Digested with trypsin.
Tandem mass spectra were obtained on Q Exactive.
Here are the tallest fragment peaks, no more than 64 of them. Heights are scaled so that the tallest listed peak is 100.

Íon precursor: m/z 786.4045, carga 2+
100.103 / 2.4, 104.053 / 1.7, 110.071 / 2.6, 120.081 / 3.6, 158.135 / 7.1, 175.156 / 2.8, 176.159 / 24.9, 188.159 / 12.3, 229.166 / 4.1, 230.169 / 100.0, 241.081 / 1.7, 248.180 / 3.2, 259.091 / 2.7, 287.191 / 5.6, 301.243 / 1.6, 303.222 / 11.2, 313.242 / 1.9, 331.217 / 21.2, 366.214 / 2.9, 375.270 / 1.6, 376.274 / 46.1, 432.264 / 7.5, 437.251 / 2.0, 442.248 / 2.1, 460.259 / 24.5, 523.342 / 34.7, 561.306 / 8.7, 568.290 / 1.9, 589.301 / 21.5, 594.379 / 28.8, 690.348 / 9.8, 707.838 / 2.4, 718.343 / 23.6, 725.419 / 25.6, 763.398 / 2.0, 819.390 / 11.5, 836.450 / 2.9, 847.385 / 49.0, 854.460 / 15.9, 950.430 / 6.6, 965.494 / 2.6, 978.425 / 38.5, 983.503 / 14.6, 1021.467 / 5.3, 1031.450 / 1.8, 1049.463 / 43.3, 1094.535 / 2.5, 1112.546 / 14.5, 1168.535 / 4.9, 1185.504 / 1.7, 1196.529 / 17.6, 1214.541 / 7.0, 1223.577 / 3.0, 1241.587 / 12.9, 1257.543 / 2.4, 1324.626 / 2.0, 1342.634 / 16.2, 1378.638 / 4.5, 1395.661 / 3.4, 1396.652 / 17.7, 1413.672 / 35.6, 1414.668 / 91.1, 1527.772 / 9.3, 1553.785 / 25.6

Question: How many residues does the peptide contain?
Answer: 9 residues long.

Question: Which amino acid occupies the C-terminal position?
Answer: Lysine (K).

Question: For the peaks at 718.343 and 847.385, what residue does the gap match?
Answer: The distance between the peaks is 129.042, which fits the residue mass of glutamate (E), 129.043.

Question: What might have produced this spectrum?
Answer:
  [TMT6plex]-TEEEEMAFK[TMT6plex] (99%)

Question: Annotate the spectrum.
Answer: 376.274 (y1), 523.342 (y2), 594.379 (y3), 725.419 (y4), 854.460 (y5), 983.503 (y6), 1112.546 (y7), 1241.587 (y8), 331.217 (b1), 460.259 (b2), 589.301 (b3), 718.343 (b4), 847.385 (b5), 978.425 (b6), 1049.463 (b7), 1196.529 (b8), 836.450 (y5-H2O), 965.494 (y6-H2O), 1094.535 (y7-H2O), 1223.577 (y8-H2O), 442.248 (b2-H2O), 1031.450 (b7-H2O), 303.222 (a1), 432.264 (a2), 561.306 (a3), 690.348 (a4), 819.390 (a5), 950.430 (a6), 1021.467 (a7), 1168.535 (a8), 241.081 (int(EE-H2O)), 259.091 (int(EE)), 104.053 (Imm-M), 120.081 (Imm-F), 230.169 (whole tag)

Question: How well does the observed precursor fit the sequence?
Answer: A theoretical m/z of 786.4050 puts the error at -0.6 ppm.

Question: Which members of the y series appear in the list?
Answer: y1, y2, y3, y4, y5, y6, y7 and y8.

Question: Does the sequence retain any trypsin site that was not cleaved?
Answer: It has none.